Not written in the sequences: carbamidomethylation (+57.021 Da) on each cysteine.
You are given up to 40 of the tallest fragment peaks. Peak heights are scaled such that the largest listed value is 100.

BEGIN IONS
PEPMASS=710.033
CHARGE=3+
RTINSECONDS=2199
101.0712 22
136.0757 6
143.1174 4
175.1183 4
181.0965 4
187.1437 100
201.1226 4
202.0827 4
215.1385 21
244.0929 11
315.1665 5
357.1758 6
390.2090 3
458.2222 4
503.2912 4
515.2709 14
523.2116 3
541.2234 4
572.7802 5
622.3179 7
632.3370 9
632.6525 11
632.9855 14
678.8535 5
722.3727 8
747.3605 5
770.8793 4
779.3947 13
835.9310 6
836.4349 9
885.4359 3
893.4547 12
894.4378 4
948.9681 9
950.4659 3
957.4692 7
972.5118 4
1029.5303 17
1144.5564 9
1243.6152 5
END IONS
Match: TLQDINSLVDGPKDEINTR
Reliability: almost certain, 99%
Mods: none
Molecular formula: C89H150N26O34
Share of listed intensity explained: 86%
Bonds covered: 15 of 18
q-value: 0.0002
Stretches of unproven order: T1-L2, P12-K13, N17-T18
Marked peaks: 101.0712 (Imm-Q), 175.1183 (y1), 187.1437 (a2), 201.1226 (int(SL)), 202.0827 (int(NS)), 215.1385 (b2), 244.0929 (int(QD)), 315.1665 (int(INS)), 357.1758 (int(LQD)), 390.2090 (y3), 458.2222 (b4), 503.2912 (y4), 515.2709 (y9²⁺), 572.7802 (y10²⁺), 622.3179 (y11²⁺), 632.3370 (y5), 678.8535 (y12²⁺), 722.3727 (y13²⁺), 747.3605 (y6), 770.8793 (y14-NH3²⁺), 779.3947 (y14²⁺), 835.9310 (y15²⁺), 836.4349 (y15²⁺+i), 893.4547 (y16²⁺), 948.9681 (y17-NH3²⁺), 957.4692 (y17²⁺), 972.5118 (y8), 1029.5303 (y9), 1144.5564 (y10), 1243.6152 (y11)

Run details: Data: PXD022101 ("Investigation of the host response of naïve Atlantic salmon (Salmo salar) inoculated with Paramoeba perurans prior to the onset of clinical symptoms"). Sample origin: Salmo salar. The sample: material: blood serum. The protein sample was treated with trypsin for digestion. Precursors were fragmented using HCD; instrument: Q Exactive.